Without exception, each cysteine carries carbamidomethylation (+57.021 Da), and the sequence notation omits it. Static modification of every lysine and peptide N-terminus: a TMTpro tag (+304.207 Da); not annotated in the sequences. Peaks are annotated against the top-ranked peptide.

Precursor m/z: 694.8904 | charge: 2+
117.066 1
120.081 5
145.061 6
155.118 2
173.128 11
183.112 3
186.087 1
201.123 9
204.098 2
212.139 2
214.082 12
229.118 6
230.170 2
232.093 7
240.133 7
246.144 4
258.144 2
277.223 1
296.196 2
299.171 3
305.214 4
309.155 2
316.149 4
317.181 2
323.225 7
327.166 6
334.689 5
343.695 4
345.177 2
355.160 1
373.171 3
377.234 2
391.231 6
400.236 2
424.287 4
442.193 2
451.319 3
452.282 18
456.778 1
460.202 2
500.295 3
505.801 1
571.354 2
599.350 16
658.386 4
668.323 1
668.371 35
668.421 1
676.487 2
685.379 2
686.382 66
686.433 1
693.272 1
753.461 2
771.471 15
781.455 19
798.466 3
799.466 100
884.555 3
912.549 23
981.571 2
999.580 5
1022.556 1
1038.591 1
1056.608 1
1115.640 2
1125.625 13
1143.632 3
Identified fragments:
246.144	y2
452.282	b1
599.350	b2
686.382	b3
799.466	b4
912.549	b5
999.580	b6
1056.608	b7
1143.632	b8
229.118	y2-NH3
316.149	y3-NH3
373.171	y4-NH3
460.202	y5-NH3
685.379	y7-H2O
668.371	b3-H2O
781.455	b4-H2O
981.571	b6-H2O
1038.591	b7-H2O
1125.625	b8-H2O
424.287	a1
571.354	a2
658.386	a3
771.471	a4
884.555	a5
1115.640	a8
117.066	internal SG-CO
145.061	internal SG
173.128	internal SL-CO
183.112	internal SL-H2O
201.123	internal SL
214.082	internal SGS-H2O
232.093	internal SGS
240.133	internal LSG-H2O
258.144	internal LSG
345.177	internal LSGS
120.081	immonium F
305.214	intact tag
Call: FFSLLSGSLN
P(correct): 99%
Modified residues: only the fixed ones; Calculated mass: 1387.7672 Da; Error: -0.7 ppm; Backbone bonds with an ion: 8 of 9; Cleavage: one end was not made by the enzyme; Order taken from the database: L9-N10

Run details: The biological source of the sample is Homo sapiens. Peptides were generated by digestion with trypsin. The mass spectrometer used was Orbitrap Exploris 480, with HCD as the fragmentation method.